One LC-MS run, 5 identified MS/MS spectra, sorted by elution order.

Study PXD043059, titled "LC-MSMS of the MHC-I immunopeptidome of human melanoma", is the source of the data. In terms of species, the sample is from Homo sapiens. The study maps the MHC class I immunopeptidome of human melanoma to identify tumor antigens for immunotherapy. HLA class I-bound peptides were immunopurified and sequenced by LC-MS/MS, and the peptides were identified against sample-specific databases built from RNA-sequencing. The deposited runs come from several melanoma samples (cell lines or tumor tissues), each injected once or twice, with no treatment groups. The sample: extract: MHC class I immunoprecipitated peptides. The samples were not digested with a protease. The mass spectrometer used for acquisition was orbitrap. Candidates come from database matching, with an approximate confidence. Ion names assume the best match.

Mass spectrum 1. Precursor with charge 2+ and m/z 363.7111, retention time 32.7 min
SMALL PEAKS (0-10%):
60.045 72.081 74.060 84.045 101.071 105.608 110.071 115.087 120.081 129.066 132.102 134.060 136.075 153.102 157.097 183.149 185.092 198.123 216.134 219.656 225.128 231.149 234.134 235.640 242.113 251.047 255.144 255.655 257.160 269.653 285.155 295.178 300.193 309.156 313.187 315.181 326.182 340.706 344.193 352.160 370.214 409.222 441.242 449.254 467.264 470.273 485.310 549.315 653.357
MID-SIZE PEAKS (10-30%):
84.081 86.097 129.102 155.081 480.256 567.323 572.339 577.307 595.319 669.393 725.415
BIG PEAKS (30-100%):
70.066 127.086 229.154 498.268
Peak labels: 132.102 = y_1; 229.154 = y_2; 300.193 = y_3; 485.310 = y_5; 572.339 = y_6; 669.393 = y_7; 155.081 = b_2; 242.113 = b_3; 498.268 = b_6; 595.319 = b_7; 409.222 = b_5-18; 480.256 = b_6-18; 577.307 = b_7-18; 127.086 = a_2; 470.273 = a_6; 567.323 = a_7; 101.071 = internal GA-28; 129.066 = internal GA; 157.097 = internal PS-28; 185.092 = internal PS; 198.123 = internal SK-18; 216.134 = internal SK; 257.160 = internal KGA; 295.178 = internal PSK-18; 313.187 = internal PSK; 344.193 = internal SKGA; 441.242 = internal PSKGA; 60.045 = Imm-S; 70.066 = Imm-P; 84.081 = Imm-K-17; 86.097 = Imm-L/I
Top candidate: GPSKGAPL
Reliability: 99%
Competing matches: none
Chemical formula: C32H55N9O10 | From protein: RNA-binding protein 28 (RBM28, Q9NW13) | Residues: 743-750

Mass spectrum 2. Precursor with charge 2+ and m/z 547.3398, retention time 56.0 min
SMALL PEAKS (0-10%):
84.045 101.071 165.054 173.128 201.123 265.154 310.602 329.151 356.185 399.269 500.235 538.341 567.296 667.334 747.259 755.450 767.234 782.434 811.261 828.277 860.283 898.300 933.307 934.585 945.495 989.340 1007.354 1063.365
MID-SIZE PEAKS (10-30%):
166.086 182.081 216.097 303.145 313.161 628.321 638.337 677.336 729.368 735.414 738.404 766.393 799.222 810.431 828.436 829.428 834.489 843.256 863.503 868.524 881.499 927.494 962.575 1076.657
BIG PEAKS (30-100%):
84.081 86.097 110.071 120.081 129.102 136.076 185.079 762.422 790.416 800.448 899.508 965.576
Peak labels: 868.524 = y_8; 965.576 = y_9; 863.503 = b_8; 962.575 = b_9; 934.585 = a_9; 84.081 = Imm-K-17; 86.097 = Imm-L/I
Top candidate: KPIDRGPVVL
Reliability: 99%
Competing matches: none
Chemical formula: C50H88N14O13 | From protein: V-type proton ATPase subunit B, brain isoform (ATP6V1B2, P21281) | Residues: 137-146

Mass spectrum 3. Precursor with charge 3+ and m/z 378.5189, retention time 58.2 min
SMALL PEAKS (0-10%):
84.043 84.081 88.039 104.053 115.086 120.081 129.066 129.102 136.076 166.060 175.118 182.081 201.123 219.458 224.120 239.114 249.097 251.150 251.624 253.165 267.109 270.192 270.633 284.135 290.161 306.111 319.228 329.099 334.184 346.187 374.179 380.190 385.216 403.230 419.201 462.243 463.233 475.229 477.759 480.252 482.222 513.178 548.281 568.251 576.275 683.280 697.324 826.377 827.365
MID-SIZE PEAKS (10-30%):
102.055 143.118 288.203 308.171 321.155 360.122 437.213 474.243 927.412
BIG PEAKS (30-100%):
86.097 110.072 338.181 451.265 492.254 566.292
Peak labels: 182.081 = y_1; 338.181 = y_2; 451.265 = y_3; 566.292 = y_4; 826.377 = y_6; 482.222 = y_7^2; 308.171 = b_3; 437.213 = b_4; 568.251 = b_5; 683.280 = b_6; 321.155 = y_2-17; 548.281 = y_4-18; 290.161 = b_3-18; 419.201 = b_4-18; 143.118 = a_2; 239.114 = internal HE-28; 249.097 = internal HE-18; 251.150 = internal LH; 267.109 = internal HE; 270.192 = internal IR; 380.190 = internal LHE; 385.216 = internal DIR; 513.178 = internal HEMD; 84.043 = Imm-E-18; 86.097 = Imm-L/I; 88.039 = Imm-D; 102.055 = Imm-E; 104.053 = Imm-M; 110.072 = Imm-H; 136.076 = Imm-Y
Top candidate: GLHEMDIRY
Reliability: 99%
Competing matches: none
Chemical formula: C49H76N14O15S | From protein: Filamin-A (FLNA, P21333) | Residues: 1838-1846

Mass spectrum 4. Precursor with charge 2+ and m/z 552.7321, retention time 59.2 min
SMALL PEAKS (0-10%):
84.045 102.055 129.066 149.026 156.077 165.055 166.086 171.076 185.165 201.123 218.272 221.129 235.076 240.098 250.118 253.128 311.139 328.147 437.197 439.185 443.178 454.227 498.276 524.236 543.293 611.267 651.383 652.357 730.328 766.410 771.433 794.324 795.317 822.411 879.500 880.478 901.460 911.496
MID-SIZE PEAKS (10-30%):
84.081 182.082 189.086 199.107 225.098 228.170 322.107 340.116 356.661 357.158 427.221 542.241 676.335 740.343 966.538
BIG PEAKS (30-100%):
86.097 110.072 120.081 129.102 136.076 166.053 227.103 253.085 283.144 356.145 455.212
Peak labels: 166.053 = y_1; 253.085 = y_2; 340.116 = y_3; 439.185 = y_4; 794.324 = y_7; 311.139 = b_2; 189.086 = y_2-64; 235.076 = y_2-18; 322.107 = y_3-18; 730.328 = y_7-64; 283.144 = a_2; 199.107 = internal PE-28; 227.103 = internal PE; 356.145 = internal PEE; 455.212 = internal PEEV; 542.241 = internal PEEVS; 84.045 = Imm-E-18; 102.055 = Imm-E; 120.081 = Imm-F; 136.076 = Imm-Y
Top candidate: FYPEEVSSM[+15.9949]
Reliability: 90%
Competing matches: none
Chemical formula: C49H69N9O18S | From protein: Heat shock cognate 71 kDa protein (HSPA8, P11142) | Residues: 114-122

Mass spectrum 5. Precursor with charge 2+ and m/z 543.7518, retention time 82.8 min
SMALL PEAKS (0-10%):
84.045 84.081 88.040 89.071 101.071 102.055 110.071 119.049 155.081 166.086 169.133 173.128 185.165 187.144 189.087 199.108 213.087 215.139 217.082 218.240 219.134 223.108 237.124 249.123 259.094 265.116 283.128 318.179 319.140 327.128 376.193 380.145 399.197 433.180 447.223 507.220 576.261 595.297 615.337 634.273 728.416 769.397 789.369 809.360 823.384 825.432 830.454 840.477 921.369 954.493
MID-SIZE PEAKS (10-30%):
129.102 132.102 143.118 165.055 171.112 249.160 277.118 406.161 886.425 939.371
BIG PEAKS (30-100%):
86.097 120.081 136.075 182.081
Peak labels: 182.081 = y_1; 283.128 = y_2; 171.112 = b_2; 318.179 = b_3; 447.223 = b_4; 576.261 = b_5; 265.116 = y_2-18; 380.145 = y_3-18; 143.118 = a_2; 189.087 = internal DT-28; 217.082 = internal DT; 249.123 = internal FE-28; 259.094 = internal EE; 277.118 = internal FE; 406.161 = internal FEE; 84.045 = Imm-E-18; 86.097 = Imm-L/I; 88.040 = Imm-D; 102.055 = Imm-E; 120.081 = Imm-F; 136.075 = Imm-Y
Top candidate: AVFEEIDTY
Reliability: 90%
Competing matches: none
Chemical formula: C50H71N9O18 | From protein: Enhancer of mRNA-decapping protein 3 (EDC3, Q96F86) | Residues: 217-225